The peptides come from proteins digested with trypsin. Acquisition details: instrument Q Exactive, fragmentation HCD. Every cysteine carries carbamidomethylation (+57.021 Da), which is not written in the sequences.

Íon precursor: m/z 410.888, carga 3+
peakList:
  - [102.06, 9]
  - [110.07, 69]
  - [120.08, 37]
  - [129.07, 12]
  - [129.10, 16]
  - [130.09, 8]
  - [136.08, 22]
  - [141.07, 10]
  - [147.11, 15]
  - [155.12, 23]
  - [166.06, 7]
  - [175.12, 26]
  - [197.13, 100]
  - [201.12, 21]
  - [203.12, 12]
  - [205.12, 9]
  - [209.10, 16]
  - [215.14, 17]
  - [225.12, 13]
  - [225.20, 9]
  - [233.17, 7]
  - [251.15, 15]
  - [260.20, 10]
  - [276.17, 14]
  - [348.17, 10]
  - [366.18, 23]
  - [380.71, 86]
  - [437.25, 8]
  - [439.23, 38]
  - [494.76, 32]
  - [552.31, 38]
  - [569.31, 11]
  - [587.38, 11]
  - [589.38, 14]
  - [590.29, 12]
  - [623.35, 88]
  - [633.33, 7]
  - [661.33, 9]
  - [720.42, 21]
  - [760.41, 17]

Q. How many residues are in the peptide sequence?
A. 10 residues.

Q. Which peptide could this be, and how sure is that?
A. {"ELDLHALYTR": "almost certain"}

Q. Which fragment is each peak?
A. 623.35 is y5, 380.71 is y6^2, 110.07 is immonium H, 439.23 is y3, 552.31 is y4, 494.76 is y8^2, 175.12 is y1, 366.18 is internal DLH, 136.08 is immonium Y, 215.14 is a2, 760.41 is y6, 209.10 is internal HA, 251.15 is internal LH, 276.17 is y2, 225.12 is b2-H2O, 590.29 is b5-H2O, 102.06 is a1, 661.33 is b6-H2O, 437.25 is y7^2

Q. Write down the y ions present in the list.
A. y1, y2, y3, y4, y5, y6, y7 and y8.

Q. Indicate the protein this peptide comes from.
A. AT-rich interaction domain 2 (ARID2, A0A8V0YTV6, Gallus gallus), residues 44 to 53.

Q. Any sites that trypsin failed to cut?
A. There are none.